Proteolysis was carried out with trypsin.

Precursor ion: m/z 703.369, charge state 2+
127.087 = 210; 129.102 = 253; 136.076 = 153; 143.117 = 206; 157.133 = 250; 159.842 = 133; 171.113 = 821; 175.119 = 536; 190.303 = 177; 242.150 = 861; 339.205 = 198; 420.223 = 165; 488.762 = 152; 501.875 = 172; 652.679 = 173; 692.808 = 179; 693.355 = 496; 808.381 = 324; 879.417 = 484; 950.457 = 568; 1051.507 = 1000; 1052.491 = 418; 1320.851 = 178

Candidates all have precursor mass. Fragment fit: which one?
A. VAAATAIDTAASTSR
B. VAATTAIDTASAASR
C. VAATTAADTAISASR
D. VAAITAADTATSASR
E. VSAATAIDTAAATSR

(D)
b and y ions matched in the spectrum: 5 for A, 3 for B, 4 for C, 9 for D and 2 for E.

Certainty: 0.99
Explained peaks: a2 = 143.117 | b2 = 171.113 | y1 = 175.119 | b3 = 242.150 | y4 = 420.223 | y7 = 693.355 | y8 = 808.381 | y9 = 879.417 | y10 = 950.457 | y11 = 1051.507